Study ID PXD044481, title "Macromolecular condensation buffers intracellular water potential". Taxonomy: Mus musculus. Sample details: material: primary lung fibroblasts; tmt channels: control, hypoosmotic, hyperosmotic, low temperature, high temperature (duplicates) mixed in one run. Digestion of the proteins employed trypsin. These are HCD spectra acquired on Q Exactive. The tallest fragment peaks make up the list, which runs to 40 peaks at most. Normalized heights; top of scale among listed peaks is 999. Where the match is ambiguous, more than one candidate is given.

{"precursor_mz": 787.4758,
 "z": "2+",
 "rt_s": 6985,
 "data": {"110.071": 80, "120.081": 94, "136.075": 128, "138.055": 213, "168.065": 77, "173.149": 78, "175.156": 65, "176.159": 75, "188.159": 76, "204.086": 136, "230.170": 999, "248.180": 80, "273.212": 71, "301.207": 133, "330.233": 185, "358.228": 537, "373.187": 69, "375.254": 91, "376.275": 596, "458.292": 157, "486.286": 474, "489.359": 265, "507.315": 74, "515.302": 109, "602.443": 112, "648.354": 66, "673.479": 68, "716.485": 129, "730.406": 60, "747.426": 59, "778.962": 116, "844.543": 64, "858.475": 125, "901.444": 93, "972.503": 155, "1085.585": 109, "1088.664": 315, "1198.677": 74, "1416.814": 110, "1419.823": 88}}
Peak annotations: F immonium 120.081, tag ion 230.170, a1 330.233, b1 358.228, internal QPF 373.187, y1 376.275, a2 458.292, b2 486.286, y2 489.359, y3 602.443, y4 716.485, b4 730.406, precursor-NH3++ 778.962, y5 844.543, b6 972.503, b7 1085.585, y7 1088.664, b8 1198.677
Likeliest peptide: (tmt)-QQPFQNLLK(tmt) - firm, 99%
Formula: C67[13C]8H122N16[15N]2O18
Calculated monoisotopic mass: 1572.9394 Da
Intensity explained: 68%
From protein: Regulator of nonsense transcripts 2 (Upf2, A2AT37)
Location: 348-356
Organism: Mus musculus
Measured neutral mass: 1572.937 Da